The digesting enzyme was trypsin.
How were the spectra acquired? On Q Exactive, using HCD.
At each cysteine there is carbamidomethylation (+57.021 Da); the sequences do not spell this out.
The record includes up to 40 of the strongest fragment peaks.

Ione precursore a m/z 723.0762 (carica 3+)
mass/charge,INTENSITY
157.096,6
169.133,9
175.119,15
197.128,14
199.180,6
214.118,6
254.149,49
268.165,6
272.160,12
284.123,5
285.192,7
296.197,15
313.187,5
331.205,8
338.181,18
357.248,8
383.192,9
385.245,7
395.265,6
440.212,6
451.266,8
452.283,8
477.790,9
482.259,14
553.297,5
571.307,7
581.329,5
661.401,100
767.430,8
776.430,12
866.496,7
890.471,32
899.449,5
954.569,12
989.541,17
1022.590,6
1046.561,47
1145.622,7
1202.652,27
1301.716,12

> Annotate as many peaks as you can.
[(157.096, "int VG"), (169.133, "int PV-CO"), (175.119, "y1"), (197.128, "int PV"), (214.118, "int VN"), (254.149, "b3-H2O"), (268.165, "int APV"), (272.160, "b3"), (284.123, "int DAP"), (296.197, "int PVV"), (313.187, "int VGVG"), (331.205, "y5^2"), (338.181, "y2"), (357.248, "a4"), (383.192, "int DAPV"), (385.245, "b4"), (395.265, "int PVVV"), (440.212, "int NDPL"), (451.266, "y3"), (452.283, "int PVVVG"), (482.259, "b5-H2O"), (553.297, "b6-H2O"), (571.307, "b6"), (661.401, "y5"), (767.430, "b8"), (776.430, "y6"), (866.496, "b9"), (890.471, "y7"), (989.541, "y8"), (1022.590, "b11"), (1046.561, "y9"), (1145.622, "y10"), (1202.652, "y11"), (1301.716, "y12")]

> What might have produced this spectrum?
ASLIDAPVVVGVGVNDPLLYR (secure, 99%)

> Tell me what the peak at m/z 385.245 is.
The ion observed at m/z 385.245 is b4. It represents the first 4 residues (ASLI), charge 1+.

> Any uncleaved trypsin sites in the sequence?
No missed sites.

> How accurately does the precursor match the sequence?
The calculated m/z is 723.0756, so the error is +0.9 ppm.